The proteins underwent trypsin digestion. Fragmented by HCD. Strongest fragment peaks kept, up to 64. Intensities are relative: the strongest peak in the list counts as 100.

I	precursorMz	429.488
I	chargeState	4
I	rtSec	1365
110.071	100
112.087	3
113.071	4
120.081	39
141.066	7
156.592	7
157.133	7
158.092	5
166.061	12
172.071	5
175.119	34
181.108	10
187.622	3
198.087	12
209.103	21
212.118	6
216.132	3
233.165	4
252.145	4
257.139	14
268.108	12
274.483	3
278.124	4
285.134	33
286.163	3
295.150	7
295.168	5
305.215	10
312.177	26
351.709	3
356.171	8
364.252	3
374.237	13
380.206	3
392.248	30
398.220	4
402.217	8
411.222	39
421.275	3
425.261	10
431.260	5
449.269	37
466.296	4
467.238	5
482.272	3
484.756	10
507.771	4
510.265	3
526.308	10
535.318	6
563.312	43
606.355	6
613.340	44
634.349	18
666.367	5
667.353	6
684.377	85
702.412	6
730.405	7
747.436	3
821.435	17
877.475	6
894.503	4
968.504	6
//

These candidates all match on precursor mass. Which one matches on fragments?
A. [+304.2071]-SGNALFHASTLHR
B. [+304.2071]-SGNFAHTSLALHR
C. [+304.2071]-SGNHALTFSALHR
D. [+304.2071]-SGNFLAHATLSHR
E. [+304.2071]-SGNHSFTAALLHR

Candidate A: [+304.2071]-SGNALFHASTLHR.

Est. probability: 0.99
Matched peaks:
110.071 → immonium H
684.377 → y6
613.340 → y5
563.312 → b3
120.081 → immonium F
411.222 → y7++
449.269 → b2
175.119 → y1
285.134 → internal FH
392.248 → b1
312.177 → y2
209.103 → internal HA
634.349 → b4
821.435 → y7
257.139 → internal FH-CO
484.756 → y8++
526.308 → y4
425.261 → y3
305.215 → intact tag
181.108 → internal HA-CO
402.217 → y7-H2O++
356.171 → internal FHA
730.405 → b5-NH3
295.150 → y2-NH3
156.592 → y2++
535.318 → a3
968.504 → y8
606.355 → a4
667.353 → y6-NH3
877.475 → b6-NH3
158.092 → y1-NH3
666.367 → y6-H2O
431.260 → b2-H2O
172.071 → internal GN
894.503 → b6
398.220 → internal LFH
507.771 → b7-NH3++
747.436 → b5
112.087 → immonium R-NH3
274.483 → y7+++
421.275 → a2
364.252 → a1